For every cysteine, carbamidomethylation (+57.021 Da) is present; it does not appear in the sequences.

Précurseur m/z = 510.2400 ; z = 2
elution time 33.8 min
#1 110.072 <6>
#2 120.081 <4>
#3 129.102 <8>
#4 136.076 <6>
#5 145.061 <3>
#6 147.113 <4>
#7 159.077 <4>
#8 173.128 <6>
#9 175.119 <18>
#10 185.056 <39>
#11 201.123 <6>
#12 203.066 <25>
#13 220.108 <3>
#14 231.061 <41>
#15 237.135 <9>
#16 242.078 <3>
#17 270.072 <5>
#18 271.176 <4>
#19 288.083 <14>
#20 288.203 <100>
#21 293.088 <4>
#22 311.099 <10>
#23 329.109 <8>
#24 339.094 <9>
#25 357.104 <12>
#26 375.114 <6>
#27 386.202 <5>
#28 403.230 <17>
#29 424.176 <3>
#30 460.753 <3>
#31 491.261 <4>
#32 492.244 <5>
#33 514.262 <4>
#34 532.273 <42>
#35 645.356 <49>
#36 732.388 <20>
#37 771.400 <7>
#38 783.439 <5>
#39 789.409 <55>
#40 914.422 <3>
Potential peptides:
1. DDGSLEDIR	0.90
Mods: none
Molecular formula: C40H66N12O19
Intensity explained: 76%
Species: Homo sapiens
Precursor neutral mass: 1018.465 Da
Order taken from the database: none
Matched peaks:
#1 110.072 <6> <?>
#2 120.081 <4> <?>
#3 129.102 <8> <?>
#4 136.076 <6> <?>
#5 145.061 <3> <GS internal>
#6 147.113 <4> <?>
#7 159.077 <4> <?>
#8 173.128 <6> <SL-CO internal>
#9 175.119 <18> <y1>
#10 185.056 <39> <?>
#11 201.123 <6> <SL internal>
#12 203.066 <25> <a2>
#13 220.108 <3> <?>
#14 231.061 <41> <b2>
#15 237.135 <9> <?>
#16 242.078 <3> <?>
#17 270.072 <5> <b3-H2O>
#18 271.176 <4> <y2-NH3>
#19 288.083 <14> <b3>
#20 288.203 <100> <y2>
#21 293.088 <4> <?>
#22 311.099 <10> <?>
#23 329.109 <8> <?>
#24 339.094 <9> <?>
#25 357.104 <12> <b4-H2O>
#26 375.114 <6> <b4>
#27 386.202 <5> <y3-NH3>
#28 403.230 <17> <y3>
#29 424.176 <3> <?>
#30 460.753 <3> <?>
#31 491.261 <4> <?>
#32 492.244 <5> <?>
#33 514.262 <4> <y4-H2O>
#34 532.273 <42> <y4>
#35 645.356 <49> <y5>
#36 732.388 <20> <y6>
#37 771.400 <7> <y7-H2O>
#38 783.439 <5> <?>
#39 789.409 <55> <y7>
#40 914.422 <3> <?>

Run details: Sample organism: Homo sapiens. Peptides were fragmented with HCD.